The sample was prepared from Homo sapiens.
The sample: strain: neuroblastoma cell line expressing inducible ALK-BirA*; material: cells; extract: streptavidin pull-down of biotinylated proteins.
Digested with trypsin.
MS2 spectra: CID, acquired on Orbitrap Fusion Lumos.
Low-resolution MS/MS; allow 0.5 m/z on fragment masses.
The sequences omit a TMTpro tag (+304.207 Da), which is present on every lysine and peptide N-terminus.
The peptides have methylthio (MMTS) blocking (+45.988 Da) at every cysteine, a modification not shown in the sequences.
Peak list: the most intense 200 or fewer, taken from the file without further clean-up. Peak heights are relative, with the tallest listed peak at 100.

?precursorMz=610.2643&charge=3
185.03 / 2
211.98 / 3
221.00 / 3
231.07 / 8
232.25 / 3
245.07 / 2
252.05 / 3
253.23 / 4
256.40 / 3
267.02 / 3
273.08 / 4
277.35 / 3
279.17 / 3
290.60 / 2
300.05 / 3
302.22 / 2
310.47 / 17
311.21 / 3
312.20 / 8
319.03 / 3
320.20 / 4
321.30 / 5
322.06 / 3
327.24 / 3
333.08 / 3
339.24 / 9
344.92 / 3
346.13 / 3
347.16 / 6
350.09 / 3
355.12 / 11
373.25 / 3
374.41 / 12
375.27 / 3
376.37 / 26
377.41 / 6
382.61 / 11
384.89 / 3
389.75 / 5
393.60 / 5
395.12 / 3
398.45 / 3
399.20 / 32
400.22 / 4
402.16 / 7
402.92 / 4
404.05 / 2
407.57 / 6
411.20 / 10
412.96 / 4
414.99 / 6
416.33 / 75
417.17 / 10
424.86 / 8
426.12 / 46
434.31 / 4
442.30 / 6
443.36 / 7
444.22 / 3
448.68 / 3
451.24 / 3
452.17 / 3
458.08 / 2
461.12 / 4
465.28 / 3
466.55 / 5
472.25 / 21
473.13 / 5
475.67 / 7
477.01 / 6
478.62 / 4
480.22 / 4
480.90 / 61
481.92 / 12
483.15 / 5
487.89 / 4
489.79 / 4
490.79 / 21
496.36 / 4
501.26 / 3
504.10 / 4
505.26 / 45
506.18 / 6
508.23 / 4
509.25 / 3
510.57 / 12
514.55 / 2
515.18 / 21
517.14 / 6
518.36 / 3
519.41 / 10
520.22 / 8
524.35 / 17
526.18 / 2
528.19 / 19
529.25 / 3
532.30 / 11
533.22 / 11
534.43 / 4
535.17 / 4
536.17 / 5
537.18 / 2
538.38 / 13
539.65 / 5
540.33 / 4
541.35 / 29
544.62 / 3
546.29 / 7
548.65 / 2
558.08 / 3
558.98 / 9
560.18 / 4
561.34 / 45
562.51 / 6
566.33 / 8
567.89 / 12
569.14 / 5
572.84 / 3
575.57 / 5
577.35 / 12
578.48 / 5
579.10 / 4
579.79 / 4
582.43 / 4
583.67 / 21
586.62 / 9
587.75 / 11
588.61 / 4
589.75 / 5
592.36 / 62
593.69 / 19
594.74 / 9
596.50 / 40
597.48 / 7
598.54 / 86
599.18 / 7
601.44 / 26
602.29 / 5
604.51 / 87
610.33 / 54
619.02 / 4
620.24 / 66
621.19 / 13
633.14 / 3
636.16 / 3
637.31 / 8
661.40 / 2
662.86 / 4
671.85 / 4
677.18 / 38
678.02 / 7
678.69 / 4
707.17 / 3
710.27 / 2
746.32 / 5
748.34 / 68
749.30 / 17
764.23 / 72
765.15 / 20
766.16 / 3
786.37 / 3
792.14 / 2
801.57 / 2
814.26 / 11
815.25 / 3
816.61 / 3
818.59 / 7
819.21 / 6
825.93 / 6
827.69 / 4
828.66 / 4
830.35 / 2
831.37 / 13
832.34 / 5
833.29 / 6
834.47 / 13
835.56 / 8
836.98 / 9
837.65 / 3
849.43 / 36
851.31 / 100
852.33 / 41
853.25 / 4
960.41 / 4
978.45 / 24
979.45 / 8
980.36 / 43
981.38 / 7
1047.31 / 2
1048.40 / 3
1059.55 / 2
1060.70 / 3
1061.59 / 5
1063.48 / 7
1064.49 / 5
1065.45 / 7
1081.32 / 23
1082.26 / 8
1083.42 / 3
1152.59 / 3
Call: AEDQTESSCESHR (99%)
Theoretical neutral mass: 1827.7688 Da | Matched intensity: 50% | Bonds covered: 11 of 12 | Source protein: Multiple myeloma tumor-associated protein 2 (MMTAG2, Q9BU76) | Taxon: Homo sapiens | Observed mass: 1827.771 Da
Fragment matches:
y2+	312.20
y5++	339.24
b1+	376.37
b1+ 13C	377.41
y6++	382.61
y3+	399.20
y3+ 13C	400.22
y7++	426.12
b6-H2O++	480.90
y8++	490.79
b2+	505.26
b2+ 13C	506.18
b7-H2O++	524.35
y4+	528.19
y4+ 13C	529.25
y9-H2O++	532.30
b7++	533.22
y9++	541.35
b8-H2O++	567.89
a3+	592.36
parent-H2O+++	604.51
b3+	620.24
b3+ 13C	621.19
y5+	677.18
y5+ 13C	678.02
b4+	748.34
b4+ 13C	749.30
y6+	764.23
y6+ 13C	765.15
b5-H2O+	831.37
b5+	849.43
y7+	851.31
y7+ 13C	852.33
b6+	978.45
b6+ 13C	979.45
y8+	980.36
y8+ 13C	981.38
b7+	1065.45
y9+	1081.32
y9+ 13C	1082.26
b8+	1152.59